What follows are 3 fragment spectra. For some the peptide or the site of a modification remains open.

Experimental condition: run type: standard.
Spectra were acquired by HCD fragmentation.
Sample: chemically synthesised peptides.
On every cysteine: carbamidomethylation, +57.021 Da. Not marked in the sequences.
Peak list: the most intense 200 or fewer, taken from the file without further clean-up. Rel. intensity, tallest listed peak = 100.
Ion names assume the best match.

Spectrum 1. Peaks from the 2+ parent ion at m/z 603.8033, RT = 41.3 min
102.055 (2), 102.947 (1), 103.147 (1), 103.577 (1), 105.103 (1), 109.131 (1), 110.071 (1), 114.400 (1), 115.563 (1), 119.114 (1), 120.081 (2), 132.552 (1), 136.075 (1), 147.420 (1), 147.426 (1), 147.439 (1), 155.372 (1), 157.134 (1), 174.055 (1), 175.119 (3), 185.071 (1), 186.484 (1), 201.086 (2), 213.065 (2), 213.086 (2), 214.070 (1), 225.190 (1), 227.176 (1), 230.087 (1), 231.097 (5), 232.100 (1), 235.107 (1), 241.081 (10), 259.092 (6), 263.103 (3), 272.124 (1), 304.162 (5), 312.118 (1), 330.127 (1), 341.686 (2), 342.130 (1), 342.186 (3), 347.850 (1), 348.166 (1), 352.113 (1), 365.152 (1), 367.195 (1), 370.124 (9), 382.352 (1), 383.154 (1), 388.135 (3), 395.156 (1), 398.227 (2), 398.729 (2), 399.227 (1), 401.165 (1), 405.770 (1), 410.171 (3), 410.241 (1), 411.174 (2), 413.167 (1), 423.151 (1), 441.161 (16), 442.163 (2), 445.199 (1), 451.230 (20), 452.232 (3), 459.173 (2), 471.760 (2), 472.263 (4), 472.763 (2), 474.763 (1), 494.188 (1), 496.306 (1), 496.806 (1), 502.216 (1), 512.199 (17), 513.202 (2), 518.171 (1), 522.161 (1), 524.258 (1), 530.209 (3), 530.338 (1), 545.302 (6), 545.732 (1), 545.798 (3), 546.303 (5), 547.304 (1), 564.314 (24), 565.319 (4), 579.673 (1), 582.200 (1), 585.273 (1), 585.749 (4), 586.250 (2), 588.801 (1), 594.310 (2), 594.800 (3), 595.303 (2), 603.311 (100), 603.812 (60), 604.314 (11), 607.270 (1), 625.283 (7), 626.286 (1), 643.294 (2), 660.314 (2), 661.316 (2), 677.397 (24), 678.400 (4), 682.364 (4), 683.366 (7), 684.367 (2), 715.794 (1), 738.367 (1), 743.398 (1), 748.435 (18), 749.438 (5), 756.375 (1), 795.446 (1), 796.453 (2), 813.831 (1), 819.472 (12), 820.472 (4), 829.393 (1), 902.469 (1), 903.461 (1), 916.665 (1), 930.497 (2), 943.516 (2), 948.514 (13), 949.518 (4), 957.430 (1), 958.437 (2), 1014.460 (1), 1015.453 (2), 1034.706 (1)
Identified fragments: 175.119 [y1 +R] | 304.162 [y2 +E] | 451.230 [y3 +F] | 564.314 [y4 +L] | 677.397 [y5 +L] | 748.435 [y6 +A] | 819.472 [y7 +A] | 410.241 [y7++] | 948.514 [y8 +E] | 474.763 [y8++] | 259.092 [b2 +EE] | 388.135 [b3 +E] | 459.173 [b4 +A] | 530.209 [b5 +A] | 643.294 [b6 +L] | 756.375 [b7 +L] | 546.303 [y4-H2O] | 930.497 [y8-H2O] | 241.081 [b2-H2O] | 370.124 [b3-H2O] | 441.161 [b4-H2O] | 512.199 [b5-H2O] | 625.283 [b6-H2O] | 738.367 [b7-H2O] | 102.055 [a1] | 231.097 [a2] | 502.216 [a5] | 594.800 [p-H2O++] | 201.086 [EA internal] | 227.176 [LL internal] | 272.124 [EAA internal] | 312.118 [EEA-H2O internal] | 330.127 [EEA internal] | 401.165 [EEAA internal] | 120.081 [imm(F)] | 232.100 [a2 iso1] | 442.163 [b4-H2O iso1] | 452.232 [y3 iso1] | 513.202 [b5-H2O iso1] | 547.304 [y4-H2O iso1] | 565.319 [y4 iso1] | 595.303 [p-H2O++ iso1] | 626.286 [b6-H2O iso1] | 678.400 [y5 iso1] | 749.438 [y6 iso1] | 820.472 [y7 iso1] | 949.518 [y8 iso1]
Interpretation: EEEAALLFER (confidence 99%)
Modifications: none; Elemental formula: C53H83N13O19; Precursor mass error: -0.6 ppm; Matched intensity: 47%

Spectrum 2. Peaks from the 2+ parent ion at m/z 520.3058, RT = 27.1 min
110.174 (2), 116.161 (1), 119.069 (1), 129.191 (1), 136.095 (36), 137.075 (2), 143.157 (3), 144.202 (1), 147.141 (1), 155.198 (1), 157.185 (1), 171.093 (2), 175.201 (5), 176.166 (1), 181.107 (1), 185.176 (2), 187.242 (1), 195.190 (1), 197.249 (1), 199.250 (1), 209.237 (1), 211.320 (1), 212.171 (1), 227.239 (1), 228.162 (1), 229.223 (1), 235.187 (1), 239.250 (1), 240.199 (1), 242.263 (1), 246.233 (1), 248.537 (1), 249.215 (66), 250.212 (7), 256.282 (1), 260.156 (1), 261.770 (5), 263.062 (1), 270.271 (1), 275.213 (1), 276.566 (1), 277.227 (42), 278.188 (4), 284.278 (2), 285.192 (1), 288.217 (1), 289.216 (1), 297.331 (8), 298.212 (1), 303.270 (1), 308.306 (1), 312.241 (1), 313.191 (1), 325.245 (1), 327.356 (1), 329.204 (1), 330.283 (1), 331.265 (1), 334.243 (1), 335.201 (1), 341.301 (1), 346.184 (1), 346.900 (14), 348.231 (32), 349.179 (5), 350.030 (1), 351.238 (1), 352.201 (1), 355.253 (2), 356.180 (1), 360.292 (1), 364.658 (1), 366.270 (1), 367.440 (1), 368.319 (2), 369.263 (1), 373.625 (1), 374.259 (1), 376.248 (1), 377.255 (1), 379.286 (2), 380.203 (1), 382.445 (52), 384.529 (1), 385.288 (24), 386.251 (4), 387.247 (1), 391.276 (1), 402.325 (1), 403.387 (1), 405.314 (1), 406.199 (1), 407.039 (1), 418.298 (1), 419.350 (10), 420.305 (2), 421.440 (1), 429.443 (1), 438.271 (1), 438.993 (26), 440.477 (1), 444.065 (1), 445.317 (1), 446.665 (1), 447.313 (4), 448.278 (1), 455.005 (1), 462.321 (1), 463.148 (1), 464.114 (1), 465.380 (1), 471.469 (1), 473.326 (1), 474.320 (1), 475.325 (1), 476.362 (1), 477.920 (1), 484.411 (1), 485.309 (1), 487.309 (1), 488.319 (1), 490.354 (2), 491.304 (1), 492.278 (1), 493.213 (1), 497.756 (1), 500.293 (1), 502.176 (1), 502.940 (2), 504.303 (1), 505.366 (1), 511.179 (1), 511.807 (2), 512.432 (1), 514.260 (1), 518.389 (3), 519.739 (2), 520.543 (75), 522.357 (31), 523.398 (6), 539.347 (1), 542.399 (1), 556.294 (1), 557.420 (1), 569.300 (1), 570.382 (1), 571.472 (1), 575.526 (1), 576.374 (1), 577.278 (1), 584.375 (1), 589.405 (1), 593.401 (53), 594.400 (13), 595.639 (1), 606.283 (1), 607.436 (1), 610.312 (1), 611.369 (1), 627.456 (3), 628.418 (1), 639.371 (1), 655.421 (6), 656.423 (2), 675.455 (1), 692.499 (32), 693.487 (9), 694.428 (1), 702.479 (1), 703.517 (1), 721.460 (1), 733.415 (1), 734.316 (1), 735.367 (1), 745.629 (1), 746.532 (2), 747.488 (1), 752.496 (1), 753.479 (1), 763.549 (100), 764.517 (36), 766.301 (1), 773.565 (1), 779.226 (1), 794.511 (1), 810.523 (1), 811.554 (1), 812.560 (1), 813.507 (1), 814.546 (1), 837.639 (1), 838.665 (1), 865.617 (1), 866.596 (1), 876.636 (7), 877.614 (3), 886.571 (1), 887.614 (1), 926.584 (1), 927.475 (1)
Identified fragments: 504.303 [y4-H2O] | 500.293 [b5-H2O]
Interpretation: YLAVAHPLR (confidence 60%); else other (confidence 40%)

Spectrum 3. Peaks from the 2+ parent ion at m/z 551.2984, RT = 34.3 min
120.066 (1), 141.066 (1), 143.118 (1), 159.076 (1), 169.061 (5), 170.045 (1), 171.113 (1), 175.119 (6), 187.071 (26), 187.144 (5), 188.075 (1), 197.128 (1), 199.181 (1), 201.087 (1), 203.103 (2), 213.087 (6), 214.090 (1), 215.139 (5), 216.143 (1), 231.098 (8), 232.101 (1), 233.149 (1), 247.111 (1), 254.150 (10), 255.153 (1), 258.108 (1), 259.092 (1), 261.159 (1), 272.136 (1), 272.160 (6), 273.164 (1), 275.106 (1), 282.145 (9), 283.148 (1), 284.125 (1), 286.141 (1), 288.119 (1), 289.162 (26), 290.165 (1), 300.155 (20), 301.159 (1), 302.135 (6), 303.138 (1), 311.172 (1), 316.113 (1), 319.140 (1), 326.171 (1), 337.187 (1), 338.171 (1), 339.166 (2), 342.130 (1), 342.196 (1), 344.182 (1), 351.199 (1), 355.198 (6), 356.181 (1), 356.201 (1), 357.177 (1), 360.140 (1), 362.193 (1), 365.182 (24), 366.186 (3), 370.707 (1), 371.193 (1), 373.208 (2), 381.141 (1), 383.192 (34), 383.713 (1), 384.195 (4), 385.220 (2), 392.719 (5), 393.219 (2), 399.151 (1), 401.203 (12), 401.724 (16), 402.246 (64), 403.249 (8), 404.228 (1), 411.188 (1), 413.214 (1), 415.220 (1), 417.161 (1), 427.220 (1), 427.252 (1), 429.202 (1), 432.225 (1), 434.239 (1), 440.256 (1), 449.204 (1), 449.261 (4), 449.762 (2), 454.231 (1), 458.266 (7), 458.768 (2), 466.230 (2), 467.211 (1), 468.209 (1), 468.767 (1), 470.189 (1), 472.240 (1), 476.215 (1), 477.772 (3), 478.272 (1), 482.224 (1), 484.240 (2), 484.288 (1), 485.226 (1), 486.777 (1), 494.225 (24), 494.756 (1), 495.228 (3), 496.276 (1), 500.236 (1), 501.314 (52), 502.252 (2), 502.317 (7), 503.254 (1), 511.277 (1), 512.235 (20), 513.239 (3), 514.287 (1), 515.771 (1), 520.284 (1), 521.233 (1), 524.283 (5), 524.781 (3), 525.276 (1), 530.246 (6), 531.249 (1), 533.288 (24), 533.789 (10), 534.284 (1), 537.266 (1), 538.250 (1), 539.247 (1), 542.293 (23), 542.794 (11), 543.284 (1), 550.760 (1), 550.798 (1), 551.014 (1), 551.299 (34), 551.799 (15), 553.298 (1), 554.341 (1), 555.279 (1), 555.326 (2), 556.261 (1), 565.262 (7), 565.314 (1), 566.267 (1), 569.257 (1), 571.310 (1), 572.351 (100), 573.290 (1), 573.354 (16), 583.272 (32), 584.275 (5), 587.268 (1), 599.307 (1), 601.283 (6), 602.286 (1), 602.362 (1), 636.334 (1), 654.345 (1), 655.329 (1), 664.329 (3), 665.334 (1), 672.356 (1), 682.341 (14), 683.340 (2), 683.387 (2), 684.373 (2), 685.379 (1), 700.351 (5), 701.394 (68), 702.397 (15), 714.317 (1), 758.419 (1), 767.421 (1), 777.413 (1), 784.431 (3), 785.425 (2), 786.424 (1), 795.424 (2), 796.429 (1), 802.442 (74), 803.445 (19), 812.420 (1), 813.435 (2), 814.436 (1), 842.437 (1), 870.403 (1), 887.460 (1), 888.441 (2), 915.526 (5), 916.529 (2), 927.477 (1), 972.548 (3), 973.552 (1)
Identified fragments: 175.119 [y1 +R] | 289.162 [y2 +N] | 402.246 [y3 +L] | 501.314 [y4 +V] | 572.351 [y5 +A] | 701.394 [y6 +E] | 351.199 [y6++] | 802.442 [y7 +T] | 401.724 [y7++] | 915.526 [y8 +L] | 458.266 [y8++] | 972.548 [y9 +G] | 486.777 [y9++] | 187.071 [b2 +EG] | 300.155 [b3 +L] | 401.203 [b4 +T] | 530.246 [b5 +E] | 601.283 [b6 +A] | 700.351 [b7 +V] | 813.435 [b8 +L] | 927.477 [b9 +N] | 272.136 [y2-NH3] | 385.220 [y3-NH3] | 484.288 [y4-NH3] | 555.326 [y5-NH3] | 683.387 [y6-H2O] | 684.373 [y6-NH3] | 342.196 [y6-H2O++] | 784.431 [y7-H2O] | 392.719 [y7-H2O++] | 449.261 [y8-H2O++] | 477.772 [y9-H2O++] | 169.061 [b2-H2O] | 282.145 [b3-H2O] | 383.192 [b4-H2O] | 512.235 [b5-H2O] | 583.272 [b6-H2O] | 682.341 [b7-H2O] | 795.424 [b8-H2O] | 159.076 [a2] | 272.160 [a3] | 373.208 [a4] | 502.252 [a5] | 573.290 [a6] | 672.356 [a7] | 542.293 [p-H2O++] | 551.299 [p++] | 143.118 [GL-CO internal] | 171.113 [GL internal] | 187.144 [LT-CO internal] | 197.128 [LT-H2O internal] | 201.087 [EA internal] | 203.103 [TE-CO internal] | 213.087 [TE-H2O internal] | 215.139 [LT internal] | 231.098 [TE internal] | 284.125 [TEA-H2O internal] | 302.135 [TEA internal] | 326.171 [LTE-H2O internal] | 344.182 [LTE internal] | 415.220 [LTEA internal] | 188.075 [b2 iso1] | 214.090 [TE-H2O internal iso1] | 216.143 [LT internal iso1] | 232.101 [TE internal iso1] | 273.164 [a3 iso1] | 283.148 [b3-H2O iso1] | 290.165 [y2 iso1] | 301.159 [b3 iso1] | 303.138 [TEA internal iso1] | 384.195 [b4-H2O iso1] | 393.219 [y7-H2O++ iso1] | 403.249 [y3 iso1] | 449.762 [y8-H2O++ iso1] | 458.768 [y8++ iso1] | 478.272 [y9-H2O++ iso1] | 502.317 [y4 iso1] | 503.254 [a5 iso1] | 513.239 [b5-H2O iso1] | 531.249 [b5 iso1] | 542.794 [p-H2O++ iso1] | 551.799 [p++ iso1] | 573.354 [y5 iso1] | 584.275 [b6-H2O iso1] | 602.286 [b6 iso1] | 683.340 [b7-H2O iso1] | 685.379 [y6-NH3 iso1] | 702.397 [y6 iso1] | 796.429 [b8-H2O iso1] | 803.445 [y7 iso1] | 814.436 [b8 iso1] | 916.529 [y8 iso1] | 973.552 [y9 iso1]
Interpretation: EGLTEAVLNR (confidence 99%)
Modifications: none; Elemental formula: C46H80N14O17; Precursor mass error: -0.3 ppm; Matched intensity: 83%